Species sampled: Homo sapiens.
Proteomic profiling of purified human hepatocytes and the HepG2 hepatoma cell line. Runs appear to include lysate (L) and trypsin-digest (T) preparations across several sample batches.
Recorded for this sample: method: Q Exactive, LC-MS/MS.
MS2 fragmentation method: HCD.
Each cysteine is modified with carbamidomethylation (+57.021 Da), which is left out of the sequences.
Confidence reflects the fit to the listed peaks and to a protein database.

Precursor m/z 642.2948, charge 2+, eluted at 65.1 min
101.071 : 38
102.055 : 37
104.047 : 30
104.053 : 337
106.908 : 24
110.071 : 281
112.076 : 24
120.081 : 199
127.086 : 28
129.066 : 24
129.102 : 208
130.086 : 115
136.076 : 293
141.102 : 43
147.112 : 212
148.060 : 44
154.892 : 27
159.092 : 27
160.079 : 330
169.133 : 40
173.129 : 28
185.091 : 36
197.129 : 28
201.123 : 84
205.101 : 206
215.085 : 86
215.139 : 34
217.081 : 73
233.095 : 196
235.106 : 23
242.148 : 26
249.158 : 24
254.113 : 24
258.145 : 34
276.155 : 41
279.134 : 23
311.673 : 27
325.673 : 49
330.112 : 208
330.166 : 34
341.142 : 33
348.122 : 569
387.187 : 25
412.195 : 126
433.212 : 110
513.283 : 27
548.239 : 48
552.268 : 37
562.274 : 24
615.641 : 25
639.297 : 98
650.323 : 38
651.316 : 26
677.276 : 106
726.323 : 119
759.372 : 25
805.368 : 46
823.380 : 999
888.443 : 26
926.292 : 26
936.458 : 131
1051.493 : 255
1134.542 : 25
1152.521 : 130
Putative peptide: MTDLPSSFEEK
Match confidence: confident, 99%
Mods: none
Formula: C55H86N12O21S
Error: -0.1 ppm
Intensity explained: 68%
Bonds covered: 8 of 10
Protein: Sterol carrier protein 2 (SCP2, P22307)
Protein positions: 260-270
Taxon: Homo sapiens
Order taken from the database: M1-T2, F8-E9
Matched peaks: 823.38 is y7, 348.12 is b3, 104.05 is imm(M), 1051.49 is y9, 147.11 is y1, 129.10 is y1-H2O, 330.11 is b3-H2O, 205.10 is a2, 120.08 is imm(F), 233.10 is b2, 936.46 is y8, 412.20 is y7^2+, 726.32 is y6, 130.09 is y1-NH3, 677.28 is internal PSSFEE, 639.30 is y5, 215.09 is b2-H2O, 217.08 is internal TD, 805.37 is y7-H2O, 276.16 is y2, 102.06 is imm(E), 552.27 is y4, 185.09 is internal PS, 330.17 is internal TDL, 258.15 is y2-H2O, 387.19 is y3-H2O, 235.11 is internal SF